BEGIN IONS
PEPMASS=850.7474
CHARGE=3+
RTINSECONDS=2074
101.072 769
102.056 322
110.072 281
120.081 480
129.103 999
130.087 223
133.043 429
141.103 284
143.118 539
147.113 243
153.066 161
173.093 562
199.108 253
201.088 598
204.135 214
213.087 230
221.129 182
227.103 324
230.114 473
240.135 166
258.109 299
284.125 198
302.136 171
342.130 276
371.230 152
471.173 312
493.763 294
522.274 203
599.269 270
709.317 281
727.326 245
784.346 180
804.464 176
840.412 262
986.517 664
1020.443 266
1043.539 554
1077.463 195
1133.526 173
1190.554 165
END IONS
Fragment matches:
147.113 y1
986.517 y8
493.763 y8²⁺
201.088 b2
302.136 b3
1077.463 b9
1190.554 b10
129.103 y1-H2O
130.087 y1-NH3
371.230 y3-NH3
284.125 b3-H2O
173.093 a2
342.130 internal PED
471.173 internal PEDE
599.269 internal PEDEK
727.326 internal PEDEKQ
101.072 Q immonium
102.056 E immonium
110.072 H immonium
120.081 F immonium
133.043 C(cam) immonium
Sequences that fit:
1. AETFTFH(cam)ADIC(cam)TLPEDEKQIK - 0.15
2. AETFTFHADIC(cam)TLPEDEK(cam)QIK - 0.10
3. AETFTFHADIC(cam)TLPEDE(cam)KQIK - 0.05
4. AETFTFHADIC(cam)TLPE(cam)DEKQIK - 0.05
5. anything else - 0.65
These differ only in where the modification sits.
Neutral mass: 2549.220 Da

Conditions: Biological source: Equus caballus. Conditions of this sample: material: synovial fluid; extract: native (no depletion). Protease used: trypsin. Acquisition was done on Q Exactive.